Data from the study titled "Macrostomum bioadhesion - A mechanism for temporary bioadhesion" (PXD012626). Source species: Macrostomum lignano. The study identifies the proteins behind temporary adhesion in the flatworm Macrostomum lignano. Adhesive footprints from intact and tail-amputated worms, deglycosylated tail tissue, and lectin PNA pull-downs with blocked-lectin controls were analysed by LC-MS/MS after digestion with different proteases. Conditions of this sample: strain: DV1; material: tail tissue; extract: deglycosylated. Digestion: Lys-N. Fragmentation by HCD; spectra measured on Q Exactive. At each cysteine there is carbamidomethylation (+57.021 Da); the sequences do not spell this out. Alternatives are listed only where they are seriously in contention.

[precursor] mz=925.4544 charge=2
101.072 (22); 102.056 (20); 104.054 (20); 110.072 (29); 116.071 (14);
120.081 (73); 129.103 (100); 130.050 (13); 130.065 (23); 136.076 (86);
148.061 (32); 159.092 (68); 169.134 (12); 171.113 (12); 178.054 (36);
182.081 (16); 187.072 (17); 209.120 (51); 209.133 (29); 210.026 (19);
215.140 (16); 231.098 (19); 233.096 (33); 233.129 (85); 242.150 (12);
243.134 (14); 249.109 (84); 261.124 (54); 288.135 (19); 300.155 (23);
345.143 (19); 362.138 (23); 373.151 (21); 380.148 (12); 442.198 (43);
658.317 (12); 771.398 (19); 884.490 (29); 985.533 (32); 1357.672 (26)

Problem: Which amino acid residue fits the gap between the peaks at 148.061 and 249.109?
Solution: Gap of 101.048 observed, consistent with residue mass 101.048 for threonine (T).

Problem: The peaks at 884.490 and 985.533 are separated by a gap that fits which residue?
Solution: Between the peaks lies a gap of 101.043, matching threonine (T), for which the residue mass is 101.048.

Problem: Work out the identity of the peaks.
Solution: y1+ +E = 148.06 | y2+ +T = 249.11 | y3+ +M = 380.15 | b6+ = 658.32 | b7+ +L = 771.40 | b8+ +L = 884.49 | b9+ +T = 985.53 | b12+ +WGE = 1357.67 | y1-H2O+ = 130.05 | y2-H2O+ = 231.10 | y3-H2O+ = 362.14 | int GEL = 300.16 | int WGE = 373.15 | Q immonium = 101.07 | E immonium = 102.06 | M immonium = 104.05 | W immonium = 159.09

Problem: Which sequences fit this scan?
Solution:
#1 KTADNQLLTWGELMTE | 0.99

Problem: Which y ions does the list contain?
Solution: y1, y2 and y3.

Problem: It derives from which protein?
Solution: Stromal cell-derived factor 4 (A0A1I8INP0), residues 163 to 178 (other genes whose proteins hold it: 3).

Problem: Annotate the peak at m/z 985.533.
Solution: Peak m/z 985.533 -> b9+: the first 9 residues (KTADNQLLT), charge 1+.

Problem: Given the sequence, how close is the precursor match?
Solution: m/z calculated: 925.4537. Resulting error: +0.8 ppm.